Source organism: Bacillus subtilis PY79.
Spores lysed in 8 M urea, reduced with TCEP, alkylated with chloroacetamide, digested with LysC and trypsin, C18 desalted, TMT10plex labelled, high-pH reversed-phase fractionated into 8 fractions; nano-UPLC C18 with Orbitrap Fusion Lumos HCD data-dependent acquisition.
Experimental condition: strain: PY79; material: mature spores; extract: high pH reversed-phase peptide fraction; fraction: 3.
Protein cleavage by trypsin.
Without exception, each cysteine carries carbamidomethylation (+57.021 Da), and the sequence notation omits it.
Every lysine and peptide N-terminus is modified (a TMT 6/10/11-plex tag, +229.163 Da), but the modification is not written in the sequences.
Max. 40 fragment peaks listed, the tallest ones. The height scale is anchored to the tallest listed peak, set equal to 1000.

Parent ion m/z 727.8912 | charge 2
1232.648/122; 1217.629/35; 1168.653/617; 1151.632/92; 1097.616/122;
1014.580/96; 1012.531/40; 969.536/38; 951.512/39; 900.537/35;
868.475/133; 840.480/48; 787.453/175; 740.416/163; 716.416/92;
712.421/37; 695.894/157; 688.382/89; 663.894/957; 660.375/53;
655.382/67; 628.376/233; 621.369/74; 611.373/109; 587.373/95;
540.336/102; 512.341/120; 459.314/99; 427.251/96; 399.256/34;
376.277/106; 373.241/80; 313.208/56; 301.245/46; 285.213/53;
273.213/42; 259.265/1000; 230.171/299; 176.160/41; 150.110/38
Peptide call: M(ox)NIAEQM(ox)K, 60% / another sequence or form, 40%
Measured neutral mass: 1453.768 Da
Annotated peaks: y1 = 376.277, y2-CH4SO = 459.314, y3-CH4SO = 587.373, y4-CH4SO = 716.416, y5-CH4SO = 787.453, y6-CH4SO = 900.537, y7-CH4SO = 1014.580, b2-CH4SO = 427.251, b3-CH4SO = 540.336, b4-CH4SO = 611.373, b5-CH4SO = 740.416, b6-CH4SO = 868.475, prec-CH4SO++ = 695.894, tag ion = 230.171